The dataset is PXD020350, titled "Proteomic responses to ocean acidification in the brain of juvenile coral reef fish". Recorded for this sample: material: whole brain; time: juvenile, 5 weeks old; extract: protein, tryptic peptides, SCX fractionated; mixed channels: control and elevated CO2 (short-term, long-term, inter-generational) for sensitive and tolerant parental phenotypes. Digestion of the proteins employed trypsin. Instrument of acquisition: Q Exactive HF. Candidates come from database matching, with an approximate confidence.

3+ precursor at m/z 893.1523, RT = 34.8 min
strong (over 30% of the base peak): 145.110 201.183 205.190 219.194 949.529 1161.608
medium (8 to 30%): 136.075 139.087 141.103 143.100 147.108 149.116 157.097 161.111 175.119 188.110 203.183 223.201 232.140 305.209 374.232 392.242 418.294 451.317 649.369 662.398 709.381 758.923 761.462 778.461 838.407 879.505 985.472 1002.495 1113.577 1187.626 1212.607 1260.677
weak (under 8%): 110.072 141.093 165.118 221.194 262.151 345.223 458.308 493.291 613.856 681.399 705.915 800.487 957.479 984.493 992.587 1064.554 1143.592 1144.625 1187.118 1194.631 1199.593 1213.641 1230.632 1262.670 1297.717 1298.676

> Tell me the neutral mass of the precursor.
Result 2676.435 Da; calc: (m/z − 1.00728) × 3.

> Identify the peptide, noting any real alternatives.
[+304.2054]-STSEEFK[+304.2054]VPDGMVGFIIGR [firm, 99%]

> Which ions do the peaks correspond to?
  1161.61 y11
  949.53 y9
  175.12 y1
  392.24 b1
  305.21 whole tag
  985.47 b6
  662.40 y6
  838.41 b5
  1260.68 y12
  232.14 y2
  758.92 b8++
  761.46 y7
  345.22 y3
  1143.59 y18++
  1064.55 y10
  458.31 y4
  493.29 b2
  957.48 a6
Probable second peptide in the scan: [+304.2054]-REPLPSLEAIYLITPTEK[+304.2054] (3+, m/z 893.52): y1 451.32, y4 778.46, b4 800.49, y5 879.51, y6 992.59